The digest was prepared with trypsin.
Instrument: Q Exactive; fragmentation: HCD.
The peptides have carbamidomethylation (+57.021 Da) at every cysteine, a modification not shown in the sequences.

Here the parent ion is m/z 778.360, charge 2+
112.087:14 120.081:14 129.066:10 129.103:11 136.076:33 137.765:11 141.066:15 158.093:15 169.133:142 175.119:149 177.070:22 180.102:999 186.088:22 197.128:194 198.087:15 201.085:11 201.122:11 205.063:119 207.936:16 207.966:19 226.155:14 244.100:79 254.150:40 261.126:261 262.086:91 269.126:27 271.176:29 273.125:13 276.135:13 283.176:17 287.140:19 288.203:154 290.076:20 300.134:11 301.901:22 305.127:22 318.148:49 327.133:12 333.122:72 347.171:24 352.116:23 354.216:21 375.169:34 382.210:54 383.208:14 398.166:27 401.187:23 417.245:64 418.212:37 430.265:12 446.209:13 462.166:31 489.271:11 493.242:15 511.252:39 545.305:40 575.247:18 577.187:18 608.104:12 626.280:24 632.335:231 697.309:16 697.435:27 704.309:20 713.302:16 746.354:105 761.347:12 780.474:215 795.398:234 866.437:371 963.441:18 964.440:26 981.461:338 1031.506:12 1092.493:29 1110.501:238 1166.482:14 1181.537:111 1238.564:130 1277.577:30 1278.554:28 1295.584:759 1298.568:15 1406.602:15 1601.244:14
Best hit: LM[Oxidation]GGAEDAYSQELR
Certainty: 0.99
Modified residues: oxidation on M2
Molecular formula: C64H102N18O25S
Explained intensity: 67%
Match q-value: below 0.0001
Observed mass: 1554.705 Da
Stretches of unproven order: L1-M2
Peak annotations: 1295.584 = y(12), 866.437 = y(7), 981.461 = y(8), 261.126 = b(2), 1110.501 = y(9), 795.398 = y(6), 632.335 = y(5), 197.128 = b(2)-CH4SO, 288.203 = y(2), 175.119 = y(1), 1238.564 = y(11), 205.063 = int(M[Oxidation]G), 1181.537 = y(10), 746.354 = parent-CH4SO++, 262.086 = int(M[Oxidation]GG), 333.122 = int(M[Oxidation]GGA), 417.245 = y(3), 382.210 = b(5)-CH4SO, 318.148 = b(3), 545.305 = y(4), 254.150 = b(3)-CH4SO, 511.252 = b(6)-CH4SO, 418.212 = a(5), 375.169 = b(4), 136.076 = Imm-Y, 1277.577 = y(12)-H2O, 1092.493 = y(9)-H2O, 271.176 = y(2)-NH3, 1278.554 = y(12)-NH3, 964.440 = y(8)-NH3, 626.280 = b(7)-CH4SO, 186.088 = int(GGA), 177.070 = int(M[Oxidation]G-CO), 575.247 = b(6), 697.309 = b(8)-CH4SO, 713.302 = y(13)-NH3++, 158.093 = y(1)-NH3, 112.087 = Imm-R-NH3, 446.209 = b(5), 300.134 = b(3)-H2O, 201.085 = int(AE), 129.066 = int(GA)